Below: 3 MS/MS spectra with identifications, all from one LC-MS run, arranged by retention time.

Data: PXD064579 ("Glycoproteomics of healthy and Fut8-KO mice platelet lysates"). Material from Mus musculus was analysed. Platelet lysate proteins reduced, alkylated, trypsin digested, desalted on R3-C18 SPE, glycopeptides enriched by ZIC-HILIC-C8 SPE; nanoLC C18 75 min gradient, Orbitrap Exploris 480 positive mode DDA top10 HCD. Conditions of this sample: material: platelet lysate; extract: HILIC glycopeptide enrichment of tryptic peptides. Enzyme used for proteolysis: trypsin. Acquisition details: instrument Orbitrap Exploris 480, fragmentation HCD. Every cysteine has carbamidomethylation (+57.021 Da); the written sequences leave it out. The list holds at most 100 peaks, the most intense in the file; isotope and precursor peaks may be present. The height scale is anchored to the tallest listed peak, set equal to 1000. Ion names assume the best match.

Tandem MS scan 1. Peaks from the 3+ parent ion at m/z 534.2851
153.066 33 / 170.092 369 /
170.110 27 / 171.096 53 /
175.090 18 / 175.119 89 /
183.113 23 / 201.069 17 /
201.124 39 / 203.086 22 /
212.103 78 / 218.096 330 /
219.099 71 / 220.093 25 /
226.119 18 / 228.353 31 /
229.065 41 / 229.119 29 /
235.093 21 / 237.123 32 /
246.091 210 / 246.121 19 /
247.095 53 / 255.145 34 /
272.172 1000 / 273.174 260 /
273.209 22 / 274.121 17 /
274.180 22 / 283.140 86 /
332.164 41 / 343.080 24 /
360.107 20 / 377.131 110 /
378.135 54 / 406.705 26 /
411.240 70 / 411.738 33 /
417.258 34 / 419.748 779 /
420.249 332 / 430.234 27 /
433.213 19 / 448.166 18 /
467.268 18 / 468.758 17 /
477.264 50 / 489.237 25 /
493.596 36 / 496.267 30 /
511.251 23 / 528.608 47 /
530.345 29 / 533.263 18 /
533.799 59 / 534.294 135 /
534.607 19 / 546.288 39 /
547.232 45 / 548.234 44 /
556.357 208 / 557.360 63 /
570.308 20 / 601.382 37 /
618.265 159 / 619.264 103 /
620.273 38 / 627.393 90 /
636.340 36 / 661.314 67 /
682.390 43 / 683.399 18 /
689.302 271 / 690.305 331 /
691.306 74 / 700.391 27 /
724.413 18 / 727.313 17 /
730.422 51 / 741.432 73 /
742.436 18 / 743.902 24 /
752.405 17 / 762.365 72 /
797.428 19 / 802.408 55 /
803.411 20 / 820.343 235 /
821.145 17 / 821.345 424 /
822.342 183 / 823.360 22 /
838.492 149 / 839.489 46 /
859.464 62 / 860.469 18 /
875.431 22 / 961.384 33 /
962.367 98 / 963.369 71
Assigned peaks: y1+ = 175.12; y3+ = 417.26; y4+ = 530.35; y5+ = 601.38; y6+ = 730.42; y7+ = 859.46; y7++ = 430.23; y11++ = 636.34; y12++ = 700.39; y13++ = 743.90; y10-H2O++ = 570.31; parent-NH3+++ = 528.61; y7+ iso1 = 860.47
Sequence: NSKNQGIEEALKNR - 90%
Modifications: none
Precursor error: +0.4 ppm
Residues whose order the peaks leave open: N4-I7, K12-N13
Another precursor seems to contribute: NMMAACDPR (2+), giving b2+ = 246.09; y2+ = 272.17; b3+ = 377.13; b4+ = 448.17; y4+ = 547.23; y5+ = 618.27; y6+ = 689.30; y7+ = 820.34

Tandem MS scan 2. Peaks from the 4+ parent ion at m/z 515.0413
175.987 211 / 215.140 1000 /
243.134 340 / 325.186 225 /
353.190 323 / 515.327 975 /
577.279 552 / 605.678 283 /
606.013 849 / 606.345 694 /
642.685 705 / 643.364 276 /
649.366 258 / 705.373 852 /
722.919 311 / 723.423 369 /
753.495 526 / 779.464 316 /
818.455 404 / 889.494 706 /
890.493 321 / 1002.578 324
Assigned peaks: y4+ = 577.28; y5+ = 705.37; y5++ = 353.19; y6+ = 818.46; y7+ = 889.49; y8+ = 1002.58; y12++ = 722.92; y13++ = 779.46; y16+++ = 605.68; b2+ = 243.13; a2+ = 215.14; y12++ iso1 = 723.42; y7+ iso1 = 890.49
Sequence: LEGAEINKSLLALKECIR - 90%
Modifications: only the fixed ones
Precursor error: +0.5 ppm
Residues whose order the peaks leave open: L1-E2, G3-E5, N7-L10, E15-R18

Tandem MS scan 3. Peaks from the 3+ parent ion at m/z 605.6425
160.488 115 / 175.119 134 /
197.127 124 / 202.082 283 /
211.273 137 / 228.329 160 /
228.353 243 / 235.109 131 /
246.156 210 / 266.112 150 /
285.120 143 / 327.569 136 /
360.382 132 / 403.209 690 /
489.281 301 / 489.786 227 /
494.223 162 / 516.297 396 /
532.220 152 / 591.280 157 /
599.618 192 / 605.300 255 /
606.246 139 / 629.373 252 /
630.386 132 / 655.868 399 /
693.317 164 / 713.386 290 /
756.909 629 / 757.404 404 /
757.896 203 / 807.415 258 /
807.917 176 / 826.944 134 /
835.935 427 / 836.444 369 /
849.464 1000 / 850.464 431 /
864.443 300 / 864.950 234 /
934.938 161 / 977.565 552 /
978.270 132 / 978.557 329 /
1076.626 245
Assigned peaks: y1+ = 175.12; y3+ = 403.21; y4+ = 516.30; y5+ = 629.37; y7+ = 849.46; y8+ = 977.57; y8++ = 489.28; y9+ = 1076.63; y11++ = 655.87; y12++ = 713.39; y13++ = 756.91; y14++ = 807.42; y15++ = 835.94; y16++ = 864.44; b3+ = 202.08; b4-H2O+ = 285.12; internal SF = 235.11; y8++ iso1 = 489.79; y14++ iso1 = 807.92; y15++ iso1 = 836.44; y7+ iso1 = 850.46; y16++ iso1 = 864.95
Sequence: SGGTSDSFVKGYLLPMR - 99%
Modifications: none
Precursor error: +1.3 ppm
Residues whose order the peaks leave open: S7-F8, G11-Y12, P15-M16